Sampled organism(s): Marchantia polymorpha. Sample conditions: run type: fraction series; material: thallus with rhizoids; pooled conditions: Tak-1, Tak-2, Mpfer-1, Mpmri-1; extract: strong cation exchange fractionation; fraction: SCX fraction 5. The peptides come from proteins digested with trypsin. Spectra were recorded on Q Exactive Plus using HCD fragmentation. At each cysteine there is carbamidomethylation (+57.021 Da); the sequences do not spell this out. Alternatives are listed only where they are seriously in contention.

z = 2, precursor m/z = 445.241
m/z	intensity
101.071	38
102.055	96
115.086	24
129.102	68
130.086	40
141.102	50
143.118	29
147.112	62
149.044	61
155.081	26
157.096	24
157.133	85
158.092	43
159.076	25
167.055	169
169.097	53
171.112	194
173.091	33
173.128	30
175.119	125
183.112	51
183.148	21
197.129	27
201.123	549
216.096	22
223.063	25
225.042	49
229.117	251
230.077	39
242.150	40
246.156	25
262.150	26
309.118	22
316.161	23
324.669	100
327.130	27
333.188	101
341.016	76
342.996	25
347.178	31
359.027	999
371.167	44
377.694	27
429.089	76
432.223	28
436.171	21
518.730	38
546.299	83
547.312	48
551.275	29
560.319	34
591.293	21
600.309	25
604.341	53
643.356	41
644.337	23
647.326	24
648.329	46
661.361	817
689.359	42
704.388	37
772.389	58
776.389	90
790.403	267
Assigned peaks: imm. E at 102.055, y1-17 at 158.092, int GT at 159.076, y1 at 175.119, a2 at 201.123, int GGT at 216.096, b2 at 229.117, y2 at 246.156, y3-17 at 316.161, y3 at 333.188, y6 at 604.341, y7-18 at 643.356, y7 at 661.361, y8-18 at 772.389, y8 at 790.403
Assignment: VEGGTLSAR
Probability: 99%
Not ruled out: none found
Modified residues: none
Calculated mass: 888.4665 Da
Intensity explained: 43%
Backbone bonds with an ion: 6 of 8
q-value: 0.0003
Measured neutral mass: 888.467 Da
Order not fixed by the main ion series: G4-L6